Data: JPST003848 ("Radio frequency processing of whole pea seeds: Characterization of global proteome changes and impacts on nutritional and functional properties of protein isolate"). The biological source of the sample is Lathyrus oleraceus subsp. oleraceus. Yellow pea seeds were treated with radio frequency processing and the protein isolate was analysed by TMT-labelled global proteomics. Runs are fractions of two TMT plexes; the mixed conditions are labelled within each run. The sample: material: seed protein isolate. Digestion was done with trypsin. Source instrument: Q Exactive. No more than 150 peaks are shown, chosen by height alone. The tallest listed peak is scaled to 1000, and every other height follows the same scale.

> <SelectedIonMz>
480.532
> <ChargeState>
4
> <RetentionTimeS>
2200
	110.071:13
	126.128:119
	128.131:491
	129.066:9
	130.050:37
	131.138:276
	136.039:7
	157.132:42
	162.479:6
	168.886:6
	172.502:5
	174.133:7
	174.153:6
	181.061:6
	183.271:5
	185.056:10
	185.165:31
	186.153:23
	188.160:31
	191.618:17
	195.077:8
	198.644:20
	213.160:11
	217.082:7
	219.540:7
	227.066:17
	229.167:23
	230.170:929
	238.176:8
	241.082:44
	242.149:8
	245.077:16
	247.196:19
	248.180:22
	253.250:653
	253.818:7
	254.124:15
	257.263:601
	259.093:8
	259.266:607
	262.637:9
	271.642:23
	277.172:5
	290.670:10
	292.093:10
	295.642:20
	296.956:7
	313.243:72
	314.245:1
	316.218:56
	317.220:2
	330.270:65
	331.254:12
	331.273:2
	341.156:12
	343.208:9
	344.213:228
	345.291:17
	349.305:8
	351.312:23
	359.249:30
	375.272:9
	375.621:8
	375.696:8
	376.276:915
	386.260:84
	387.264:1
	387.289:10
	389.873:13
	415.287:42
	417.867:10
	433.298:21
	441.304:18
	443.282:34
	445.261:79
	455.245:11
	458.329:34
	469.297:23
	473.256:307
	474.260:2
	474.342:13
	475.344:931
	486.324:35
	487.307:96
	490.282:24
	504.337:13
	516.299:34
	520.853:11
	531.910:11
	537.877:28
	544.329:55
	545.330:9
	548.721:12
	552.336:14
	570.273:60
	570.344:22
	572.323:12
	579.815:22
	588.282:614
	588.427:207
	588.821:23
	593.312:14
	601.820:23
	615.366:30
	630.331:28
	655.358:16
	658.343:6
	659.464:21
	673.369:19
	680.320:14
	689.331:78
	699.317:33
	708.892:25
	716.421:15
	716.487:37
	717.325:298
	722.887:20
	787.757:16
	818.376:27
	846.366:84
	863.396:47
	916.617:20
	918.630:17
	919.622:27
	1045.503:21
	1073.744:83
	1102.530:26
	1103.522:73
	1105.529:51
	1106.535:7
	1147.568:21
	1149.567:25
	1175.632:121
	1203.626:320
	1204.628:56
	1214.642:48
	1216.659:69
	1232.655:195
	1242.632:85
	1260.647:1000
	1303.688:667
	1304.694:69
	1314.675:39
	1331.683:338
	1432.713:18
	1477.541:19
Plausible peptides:
1) (tmt)-NEDEEK(tmt)GAIVK(tmt) 0.99
Theoretical neutral mass: 1918.0980 Da | Bond coverage: 10 of 10 | Precursor neutral mass: 1918.099 Da
Identified fragments: y1 at 376.276, y2 at 475.344, y2^2 at 238.176, y3 at 588.427, y4 at 659.464, y5 at 716.487, y6 at 1073.744, b1 at 344.213, b2 at 473.256, b3 at 588.282, b4 at 717.325, b5 at 846.366, b6 at 1203.626, b7 at 1260.647, b8 at 1331.683, b9^2 at 722.887, y1-NH3 at 359.249, b2-H2O at 455.245, b3-H2O at 570.273, b4-H2O at 699.317, b6-H2O^2 at 593.312, b7-H2O at 1242.632, a1 at 316.218, a2 at 445.261, a4 at 689.331, a5 at 818.376, a6 at 1175.632, a7 at 1232.655, a8 at 1303.688, int. GA at 129.066, int. IV-CO at 185.165, int. IV at 213.160, int. ED-CO at 217.082, int. ED-H2O at 227.066, int. EE-H2O at 241.082, int. GAI at 242.149, int. ED at 245.077, int. EE at 259.093, int. K(tmt)G-CO at 387.289, int. K(tmt)G at 415.287, int. EK(tmt)-H2O at 469.297, int. K(tmt)GA at 486.324, int. EK(tmt) at 487.307, int. EK(tmt)G at 544.329, int. EK(tmt)GA at 615.366, int. EEK(tmt)G at 673.369, tag ion at 230.170, reporter ion at 126.128, reporter ion at 128.131, reporter ion at 131.138, a1+i at 317.220, b2+i at 474.260, int. EK(tmt)G+i at 545.330, b6+i at 1204.628, a8+i at 1304.694